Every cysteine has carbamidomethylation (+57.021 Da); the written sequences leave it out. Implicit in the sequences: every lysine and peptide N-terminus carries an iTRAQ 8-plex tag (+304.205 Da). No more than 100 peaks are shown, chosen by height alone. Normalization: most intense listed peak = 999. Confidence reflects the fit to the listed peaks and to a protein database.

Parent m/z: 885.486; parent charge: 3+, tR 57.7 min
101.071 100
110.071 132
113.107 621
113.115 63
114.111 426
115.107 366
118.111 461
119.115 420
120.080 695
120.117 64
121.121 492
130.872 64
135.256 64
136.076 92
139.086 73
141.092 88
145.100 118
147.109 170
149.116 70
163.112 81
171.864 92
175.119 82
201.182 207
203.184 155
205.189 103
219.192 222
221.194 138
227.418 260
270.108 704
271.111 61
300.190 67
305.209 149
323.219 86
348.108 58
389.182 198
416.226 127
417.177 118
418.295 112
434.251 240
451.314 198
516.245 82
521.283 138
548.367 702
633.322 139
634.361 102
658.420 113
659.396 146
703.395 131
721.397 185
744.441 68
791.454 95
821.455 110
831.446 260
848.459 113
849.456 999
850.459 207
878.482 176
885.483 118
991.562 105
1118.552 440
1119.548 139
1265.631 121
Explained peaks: imm(Q) at 101.071; tag reporter at 113.107; tag reporter at 113.115; tag reporter at 114.111; tag reporter at 115.107; tag reporter at 118.111; tag reporter at 119.115; tag reporter at 120.117; tag reporter at 121.121; internal PGD at 270.108; internal PGD 13C at 271.111; internal VLS at 300.190; tag ion at 305.209; b1 at 434.251; y1 at 451.314; internal PGDFV at 516.245; b2 at 521.283; y2 at 548.367; b3 at 634.361; y3-NH3 at 659.396; b4 at 721.397; y4 at 791.454; a5 at 821.455; b5-H2O at 831.446; b5 at 849.456; b5 13C at 850.459; y5 at 878.482; precursor+++ at 885.483; y6 at 991.562; b8 at 1118.552; b8 13C at 1119.548; b9 at 1265.631
Sequence: ESLSQPGDFVLSVLSDQPK (prob. 0.99)
Modifications: only the fixed ones
Elemental formula: C104[13C]14H192N28[15N]2O38
Share of listed intensity explained: 67%
Bond coverage: 12 of 18
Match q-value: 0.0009
Residues whose order the peaks leave open: P6-D8, V10-V13, D16-Q17

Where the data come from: The sample derives from Capra hircus. Digested with trypsin. MS/MS acquired on Q Exactive HF.